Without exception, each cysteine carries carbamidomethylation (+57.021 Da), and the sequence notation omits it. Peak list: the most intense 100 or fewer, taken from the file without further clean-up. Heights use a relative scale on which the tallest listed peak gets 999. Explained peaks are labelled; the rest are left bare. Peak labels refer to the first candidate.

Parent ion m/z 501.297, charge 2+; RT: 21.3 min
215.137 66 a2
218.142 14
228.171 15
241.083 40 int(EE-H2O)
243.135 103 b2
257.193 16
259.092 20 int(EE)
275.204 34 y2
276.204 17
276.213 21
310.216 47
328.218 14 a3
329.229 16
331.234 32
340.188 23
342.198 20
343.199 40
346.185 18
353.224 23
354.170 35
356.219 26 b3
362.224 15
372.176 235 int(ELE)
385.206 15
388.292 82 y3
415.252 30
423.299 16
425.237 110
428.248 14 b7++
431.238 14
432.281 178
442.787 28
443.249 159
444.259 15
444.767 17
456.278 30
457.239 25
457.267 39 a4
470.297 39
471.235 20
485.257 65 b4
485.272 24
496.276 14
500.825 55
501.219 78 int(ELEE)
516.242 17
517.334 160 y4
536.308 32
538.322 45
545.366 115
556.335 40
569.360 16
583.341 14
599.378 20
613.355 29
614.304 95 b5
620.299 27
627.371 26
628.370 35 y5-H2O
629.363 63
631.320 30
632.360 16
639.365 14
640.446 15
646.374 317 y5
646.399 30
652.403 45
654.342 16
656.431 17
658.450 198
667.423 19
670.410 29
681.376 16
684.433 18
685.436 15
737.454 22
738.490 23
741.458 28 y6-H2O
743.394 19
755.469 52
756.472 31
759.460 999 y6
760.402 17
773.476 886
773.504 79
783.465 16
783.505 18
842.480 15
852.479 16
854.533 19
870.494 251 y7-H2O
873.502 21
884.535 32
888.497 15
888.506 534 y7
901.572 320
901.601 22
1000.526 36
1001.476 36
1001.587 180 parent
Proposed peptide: LELEELKK
How sure: high, 99%
Bond coverage: 7 of 7; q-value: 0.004; Protein's organism: Mus musculus; Measured neutral mass: 1000.579 Da; Peptide ends: one end was not made by the enzyme; Residues the ladder does not order: none

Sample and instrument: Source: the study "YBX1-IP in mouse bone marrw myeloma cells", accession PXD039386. Sample species: Mus musculus. Cell lysis, YBX1 immunoprecipitation, SDS-PAGE, in-gel reduction (DTT), alkylation (iodoacetamide) and trypsin digestion, peptide extraction with acetonitrile/formic acid; LC-MS/MS on Q Exactive HF. The sample: material: bone marrow myeloma cells; treatment: immunoprecipitation with anti-YBX1 antibody; extract: YBX1 immunoprecipitate, in-gel trypsin digest. The sample was digested using trypsin. The peptide ions were fragmented by CID; the mass spectrometer was Q Exactive HF.